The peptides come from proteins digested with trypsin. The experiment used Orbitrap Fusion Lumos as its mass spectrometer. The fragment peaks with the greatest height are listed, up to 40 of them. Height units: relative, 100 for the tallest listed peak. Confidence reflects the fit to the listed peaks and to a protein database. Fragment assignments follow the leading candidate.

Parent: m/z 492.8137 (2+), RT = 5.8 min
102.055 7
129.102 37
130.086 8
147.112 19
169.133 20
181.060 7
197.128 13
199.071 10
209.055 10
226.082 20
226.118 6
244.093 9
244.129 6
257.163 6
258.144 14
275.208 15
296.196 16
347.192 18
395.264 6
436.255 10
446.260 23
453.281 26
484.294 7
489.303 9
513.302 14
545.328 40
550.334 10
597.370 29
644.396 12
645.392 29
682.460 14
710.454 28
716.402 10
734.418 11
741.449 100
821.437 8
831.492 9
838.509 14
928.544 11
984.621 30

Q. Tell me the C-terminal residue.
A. It is lysine (K).

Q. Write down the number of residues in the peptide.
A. 8 residues in total.

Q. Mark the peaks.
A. {"147.112": "y1 +K", "597.370": "b5", "710.454": "b6 +I", "838.509": "b7 +Q", "129.102": "y1-H2O", "130.086": "y1-NH3", "258.144": "y2-NH3", "682.460": "a6", "984.621": "p"}

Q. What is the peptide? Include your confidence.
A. IRDVLIQK [probable, 85%]

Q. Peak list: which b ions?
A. b5, b6 and b7.

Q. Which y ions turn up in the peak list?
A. y1.